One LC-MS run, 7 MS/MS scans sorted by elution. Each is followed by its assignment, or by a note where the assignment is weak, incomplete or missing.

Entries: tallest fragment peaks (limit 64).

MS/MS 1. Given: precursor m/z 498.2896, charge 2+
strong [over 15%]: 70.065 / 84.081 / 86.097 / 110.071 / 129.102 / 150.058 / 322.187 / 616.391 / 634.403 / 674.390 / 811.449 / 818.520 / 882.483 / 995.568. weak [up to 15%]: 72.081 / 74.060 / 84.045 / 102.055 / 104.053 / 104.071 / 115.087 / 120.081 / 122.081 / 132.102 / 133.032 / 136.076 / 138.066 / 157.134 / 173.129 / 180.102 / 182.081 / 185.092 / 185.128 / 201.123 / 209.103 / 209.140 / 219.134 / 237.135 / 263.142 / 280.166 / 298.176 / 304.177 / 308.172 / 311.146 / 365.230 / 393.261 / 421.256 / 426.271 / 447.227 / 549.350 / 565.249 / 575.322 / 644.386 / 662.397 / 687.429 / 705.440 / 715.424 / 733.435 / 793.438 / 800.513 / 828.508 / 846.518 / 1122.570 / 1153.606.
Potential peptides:
1. IAHVKPSIM (0.99)
Modifications: none
Elemental formula: C45H78N12O11S
Marked peaks: imm. P at 70.065, imm. V at 72.081, imm. K-NH3 at 84.081, imm. L/I at 86.097, imm. M at 104.053, imm. H at 110.071, y1 at 150.058, a2 at 157.134, SI-CO internal at 173.129, PS internal at 185.092, b2 at 185.128, SI internal at 201.123, AH internal at 209.103, HV-CO internal at 209.140, HV internal at 237.135, y2 at 263.142, PSI-H2O internal at 280.166, PSI internal at 298.176, b3-H2O at 304.177, AHV internal at 308.172, b3 at 322.187, HVK internal at 365.230, a4 at 393.261, b4 at 421.256, KPSI internal at 426.271, y4 at 447.227, b5 at 549.350, y5 at 575.322, y6 at 674.390, a7 at 705.440, b7-H2O at 715.424, b7 at 733.435, y7-H2O at 793.438, y7 at 811.449, a8 at 818.520, b8-H2O at 828.508, b8 at 846.518, y8 at 882.483, parent at 995.568

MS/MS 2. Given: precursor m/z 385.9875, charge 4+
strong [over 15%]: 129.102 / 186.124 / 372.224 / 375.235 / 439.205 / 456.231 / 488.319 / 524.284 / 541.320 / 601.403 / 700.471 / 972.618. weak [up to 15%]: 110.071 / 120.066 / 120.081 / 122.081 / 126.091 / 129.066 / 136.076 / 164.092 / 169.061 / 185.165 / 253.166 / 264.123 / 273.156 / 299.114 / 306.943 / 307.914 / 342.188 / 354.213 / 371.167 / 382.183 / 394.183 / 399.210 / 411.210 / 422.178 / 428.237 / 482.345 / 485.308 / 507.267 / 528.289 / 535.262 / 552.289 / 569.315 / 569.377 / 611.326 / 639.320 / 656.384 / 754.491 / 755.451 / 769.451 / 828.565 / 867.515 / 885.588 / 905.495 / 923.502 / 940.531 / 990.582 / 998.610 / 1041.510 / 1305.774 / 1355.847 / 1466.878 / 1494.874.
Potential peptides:
1. GQRNLSGKVILRVT (0.99)
Modifications: none
Elemental formula: C66H121N23O19
Marked peaks: y1 at 120.066, b2-NH3 at 169.061, GK internal at 186.124, SGK internal at 273.156, b3 at 342.188, SGKV internal at 372.224, y3 at 375.235, QRN internal at 399.210, a4 at 428.237, b4-NH3 at 439.205, b4 at 456.231, VILR internal at 482.345, y4 at 488.319, a5 at 541.320, b5-NH3 at 552.289, b5 at 569.315, y5 at 601.403, b6-NH3 at 639.320, y6 at 700.471, y7 at 828.565, y8 at 885.588, b9-NH3 at 923.502, b9 at 940.531, y9 at 972.618, b12-NH3 at 1305.774, y12 at 1355.847, y13-NH3 at 1466.878

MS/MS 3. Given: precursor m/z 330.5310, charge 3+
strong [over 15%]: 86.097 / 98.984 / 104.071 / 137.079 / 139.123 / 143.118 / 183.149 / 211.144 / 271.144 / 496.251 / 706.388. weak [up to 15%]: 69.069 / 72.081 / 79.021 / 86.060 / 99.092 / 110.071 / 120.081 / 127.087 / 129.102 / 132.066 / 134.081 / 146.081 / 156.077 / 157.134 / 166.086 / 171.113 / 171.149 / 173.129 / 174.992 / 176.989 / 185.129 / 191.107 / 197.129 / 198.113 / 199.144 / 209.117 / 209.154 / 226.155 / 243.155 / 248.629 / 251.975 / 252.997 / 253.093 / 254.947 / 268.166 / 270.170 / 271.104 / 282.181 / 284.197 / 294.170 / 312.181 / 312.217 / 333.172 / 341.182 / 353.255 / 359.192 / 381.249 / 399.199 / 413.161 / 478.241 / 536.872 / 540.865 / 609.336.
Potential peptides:
1. IAVPIPKDH (0.99)
Modifications: none
Elemental formula: C46H76N12O12
Marked peaks: imm. V at 72.081, imm. L/I at 86.097, imm. H at 110.071, AV-CO internal at 143.118, y1 at 156.077, a2 at 157.134, AV internal at 171.113, PI-CO internal at 183.149, b2 at 185.129, VP internal at 197.129, PI internal at 211.144, PK internal at 226.155, y4++ at 248.629, y2-H2O at 253.093, AVP internal at 268.166, y2 at 271.104, b3 at 284.197, PKD internal at 341.182, a4 at 353.255, b4 at 381.249, y3 at 399.199, y4-H2O at 478.241, y4 at 496.251, y5 at 609.336, y6 at 706.388

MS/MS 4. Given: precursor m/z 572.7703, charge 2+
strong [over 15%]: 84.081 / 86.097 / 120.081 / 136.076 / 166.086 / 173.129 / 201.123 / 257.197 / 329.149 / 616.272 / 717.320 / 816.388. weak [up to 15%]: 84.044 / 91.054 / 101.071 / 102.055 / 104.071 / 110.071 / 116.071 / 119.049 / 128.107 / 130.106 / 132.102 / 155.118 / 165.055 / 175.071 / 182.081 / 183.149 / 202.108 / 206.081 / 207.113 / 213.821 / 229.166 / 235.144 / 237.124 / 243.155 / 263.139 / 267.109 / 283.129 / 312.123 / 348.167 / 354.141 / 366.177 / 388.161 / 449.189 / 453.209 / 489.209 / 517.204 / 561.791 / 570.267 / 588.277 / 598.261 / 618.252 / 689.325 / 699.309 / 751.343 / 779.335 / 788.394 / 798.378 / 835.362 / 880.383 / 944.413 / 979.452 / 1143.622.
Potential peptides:
1. VTYSHEVYF (0.98)
Modifications: none
Elemental formula: C55H73N11O16
Marked peaks: imm. E-H2O at 84.044, imm. E at 102.055, imm. H at 110.071, imm. F at 120.081, imm. Y at 136.076, y1 at 166.086, a2 at 173.129, b2 at 201.123, VY-CO internal at 235.144, VY internal at 263.139, HE internal at 267.109, y2 at 329.149, HEV-H2O internal at 348.167, SHE internal at 354.141, HEV internal at 366.177, YSH internal at 388.161, SHEV internal at 453.209, TYSH internal at 489.209, YSHE internal at 517.204, b5-H2O at 570.267, b5 at 588.277, a6 at 689.325, b6-H2O at 699.309, b6 at 717.320, a7 at 788.394, b7-H2O at 798.378, b7 at 816.388, y7 at 944.413, b8 at 979.452

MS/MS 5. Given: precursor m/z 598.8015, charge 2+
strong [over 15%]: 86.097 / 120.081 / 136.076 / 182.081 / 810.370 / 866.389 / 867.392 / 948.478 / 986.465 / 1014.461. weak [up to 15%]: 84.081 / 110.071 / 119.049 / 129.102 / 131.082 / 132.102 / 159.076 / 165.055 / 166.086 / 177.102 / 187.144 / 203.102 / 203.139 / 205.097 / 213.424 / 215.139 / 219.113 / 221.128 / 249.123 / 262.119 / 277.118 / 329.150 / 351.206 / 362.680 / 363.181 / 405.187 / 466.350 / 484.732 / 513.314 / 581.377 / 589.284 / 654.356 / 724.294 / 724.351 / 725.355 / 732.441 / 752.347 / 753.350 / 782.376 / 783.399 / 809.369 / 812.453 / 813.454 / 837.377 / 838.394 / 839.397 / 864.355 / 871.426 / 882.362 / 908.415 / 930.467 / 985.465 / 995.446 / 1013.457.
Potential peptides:
1. FTPARSLEEF (0.50)
Marked peaks: imm. L/I at 86.097, imm. F at 120.081, y1 at 166.086, a2 at 221.128, b2 at 249.123, y2-H2O at 277.118, PARSLE internal at 654.356, y8-H2O at 930.467, y8 at 948.478

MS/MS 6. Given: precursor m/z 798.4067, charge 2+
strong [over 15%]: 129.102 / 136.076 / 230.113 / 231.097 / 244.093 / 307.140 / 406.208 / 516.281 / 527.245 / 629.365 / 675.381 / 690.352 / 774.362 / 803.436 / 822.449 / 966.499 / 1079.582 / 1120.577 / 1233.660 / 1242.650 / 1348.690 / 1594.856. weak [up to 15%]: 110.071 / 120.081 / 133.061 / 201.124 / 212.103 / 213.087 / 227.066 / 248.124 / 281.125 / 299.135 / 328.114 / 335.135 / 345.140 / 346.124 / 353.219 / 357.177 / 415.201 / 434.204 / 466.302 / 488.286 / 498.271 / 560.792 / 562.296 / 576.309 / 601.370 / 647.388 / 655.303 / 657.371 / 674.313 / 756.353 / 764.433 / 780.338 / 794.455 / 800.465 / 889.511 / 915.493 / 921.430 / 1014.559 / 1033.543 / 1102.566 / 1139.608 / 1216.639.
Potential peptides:
1. GGGYVKLFPNSLDQT (0.99)
Modifications: none
Elemental formula: C72H110N18O23
Marked peaks: imm. F at 120.081, imm. Y at 136.076, SL internal at 201.124, PN internal at 212.103, y2-H2O at 230.113, y2-NH3 at 231.097, DQ internal at 244.093, y2 at 248.124, PNS-H2O internal at 281.125, PNS internal at 299.135, a4 at 307.140, b4 at 335.135, y3-H2O at 345.140, y3-NH3 at 346.124, LDQ internal at 357.177, a5 at 406.208, b5 at 434.204, PNSLD internal at 527.245, b11++ at 560.792, b6 at 562.296, a7 at 647.388, PNSLDQ internal at 655.303, b7-H2O at 657.371, b7 at 675.381, y7-H2O at 756.353, y7 at 774.362, a8 at 794.455, b8 at 822.449, y8 at 921.430, b10 at 1033.543, b11-H2O at 1102.566, b11 at 1120.577, b12-NH3 at 1216.639, b12 at 1233.660, b13 at 1348.690

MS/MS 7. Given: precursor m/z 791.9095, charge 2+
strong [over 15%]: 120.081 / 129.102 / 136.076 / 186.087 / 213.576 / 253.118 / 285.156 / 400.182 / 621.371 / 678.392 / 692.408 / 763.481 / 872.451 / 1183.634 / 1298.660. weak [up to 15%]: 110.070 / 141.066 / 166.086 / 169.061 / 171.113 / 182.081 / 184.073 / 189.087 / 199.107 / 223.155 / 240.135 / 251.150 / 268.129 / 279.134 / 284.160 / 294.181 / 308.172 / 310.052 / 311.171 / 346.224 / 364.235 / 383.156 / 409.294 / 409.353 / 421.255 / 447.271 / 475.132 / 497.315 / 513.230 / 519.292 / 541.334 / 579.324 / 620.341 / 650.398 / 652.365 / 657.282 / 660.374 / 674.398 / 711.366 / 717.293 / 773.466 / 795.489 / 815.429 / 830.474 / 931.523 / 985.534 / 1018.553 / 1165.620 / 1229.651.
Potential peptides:
1. ANVDPTIGYKGITSF (0.99)
Modifications: none
Elemental formula: C72H111N17O23
Marked peaks: imm. F at 120.081, imm. Y at 136.076, y1 at 166.086, b2-NH3 at 169.061, IG internal at 171.113, b2 at 186.087, TS internal at 189.087, PT internal at 199.107, y2 at 253.118, b3-NH3 at 268.129, b3 at 285.156, b4-NH3 at 383.156, b4 at 400.182, y6 at 652.365, PTIGYK internal at 660.374, b7 at 711.366, y7 at 815.429, y8 at 872.451, y9 at 985.534, y11-H2O at 1165.620, y11 at 1183.634, b12 at 1229.651, y12 at 1298.660

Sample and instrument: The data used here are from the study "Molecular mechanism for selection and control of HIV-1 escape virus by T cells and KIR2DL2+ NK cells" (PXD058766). The study covers Homo sapiens and Human immunodeficiency virus 1. HLA class I-peptide complexes immunoprecipitated with W6/32 from infected cells, acid-eluted, RP-HPLC pre-fractionated into odd/even pools; nanoLC C18 60 min gradient, Q Exactive HF-X DDA, HCD. The sample: strain: CD4.221-C*12:02; material: B lymphoblastoid cells; treatment: HIV-1 NL4-3 PolV472A infection; genotype: virus Pol V472A mutant; time: 3 days post infection; extract: HLA class I peptides (W6/32 immunoprecipitation); fraction: odd fraction pool. Undigested sample; no protease applied.